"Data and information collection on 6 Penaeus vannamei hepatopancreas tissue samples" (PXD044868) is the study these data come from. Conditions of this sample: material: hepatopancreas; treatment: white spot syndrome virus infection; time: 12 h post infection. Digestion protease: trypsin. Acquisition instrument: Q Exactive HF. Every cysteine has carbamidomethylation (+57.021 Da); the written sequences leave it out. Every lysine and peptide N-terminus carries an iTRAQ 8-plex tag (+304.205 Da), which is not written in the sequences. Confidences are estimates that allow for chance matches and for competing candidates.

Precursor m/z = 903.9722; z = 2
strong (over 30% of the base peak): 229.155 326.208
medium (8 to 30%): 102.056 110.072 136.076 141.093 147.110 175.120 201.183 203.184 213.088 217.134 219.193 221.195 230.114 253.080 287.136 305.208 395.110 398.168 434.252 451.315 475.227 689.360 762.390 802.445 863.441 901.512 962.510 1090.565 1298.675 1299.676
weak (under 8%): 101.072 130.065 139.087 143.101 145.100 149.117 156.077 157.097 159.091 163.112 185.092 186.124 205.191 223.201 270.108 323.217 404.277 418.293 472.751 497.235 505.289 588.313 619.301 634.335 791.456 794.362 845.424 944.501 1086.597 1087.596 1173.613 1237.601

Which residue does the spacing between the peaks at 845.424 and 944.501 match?
Spacing 99.077 -> valine (V), residue mass 99.068.

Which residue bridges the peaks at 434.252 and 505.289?
With a residue mass of 71.037, alanine (A) matches the gap of 71.037.

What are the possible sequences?
EAEQTVQM(+15.99)PFPPL, very high

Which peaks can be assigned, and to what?
101.07: imm Q
102.06: imm E
229.16: y2
326.21: y3
434.25: b1
505.29: b2
634.34: b3
762.39: b4
845.42: y7
863.44: b5
944.50: y8
962.51: b6
1090.57: b7
1173.61: y10
1237.60: b8